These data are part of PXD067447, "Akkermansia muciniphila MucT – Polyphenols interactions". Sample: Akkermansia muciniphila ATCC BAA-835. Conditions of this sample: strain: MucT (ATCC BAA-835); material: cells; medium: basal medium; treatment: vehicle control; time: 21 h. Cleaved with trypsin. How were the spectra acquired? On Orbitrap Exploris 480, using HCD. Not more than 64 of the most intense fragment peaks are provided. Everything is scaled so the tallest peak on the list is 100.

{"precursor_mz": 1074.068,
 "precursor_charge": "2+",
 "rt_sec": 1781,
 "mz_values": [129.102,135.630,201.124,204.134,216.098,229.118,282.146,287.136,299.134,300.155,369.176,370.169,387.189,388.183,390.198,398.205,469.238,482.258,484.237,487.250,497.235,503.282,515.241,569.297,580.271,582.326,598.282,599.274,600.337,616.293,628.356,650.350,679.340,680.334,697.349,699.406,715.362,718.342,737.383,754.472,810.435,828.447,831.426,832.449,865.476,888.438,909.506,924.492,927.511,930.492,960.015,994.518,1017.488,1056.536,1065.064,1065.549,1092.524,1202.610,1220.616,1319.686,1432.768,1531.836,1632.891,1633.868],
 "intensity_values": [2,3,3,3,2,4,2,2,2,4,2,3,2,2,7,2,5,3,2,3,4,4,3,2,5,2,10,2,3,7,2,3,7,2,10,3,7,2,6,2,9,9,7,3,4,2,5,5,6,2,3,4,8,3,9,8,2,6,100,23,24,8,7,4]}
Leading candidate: EVASQTVLVPEEKSFLGEGK, high, 99%
Intensity explained: 81% | Bonds covered: 15 of 19 | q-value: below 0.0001 | Observed mass: 2146.121 Da | Residues the ladder does not order: E1-V2, P10-E11, G17-E18, G19-K20
Interpreted peaks:
* 129.10 = y1-H2O+
* 201.12 = a2+
* 204.13 = y2+
* 216.10 = internal-SQ
* 229.12 = b2+
* 282.15 = b3-H2O+
* 287.14 = internal-ASQ
* 300.16 = b3+
* 369.18 = b4-H2O+
* 387.19 = b4+
* 388.18 = internal-ASQT
* 390.20 = y4+
* 484.24 = internal-PEEK
* 487.25 = a5+
* 497.24 = b5-H2O+
* 503.28 = y5+
* 515.24 = b5+
* 598.28 = b6-H2O+
* 616.29 = b6+
* 650.35 = y6+
* 697.35 = b7-H2O+
* 715.36 = b7+
* 718.34 = internal-PEEKSF
* 737.38 = y7+
* 810.44 = b8-H2O+
* 828.45 = b8+
* 865.48 = y8+
* 909.51 = b9-H2O+
* 924.49 = y17++
* 927.51 = b9+
* 960.02 = y18++
* 994.52 = y9+
* 1065.06 = p-H2O++
* 1065.55 = p-NH3++
* 1202.61 = y11-H2O+
* 1220.62 = y11+
* 1319.69 = y12+
* 1432.77 = y13+
* 1531.84 = y14+
* 1632.89 = y15+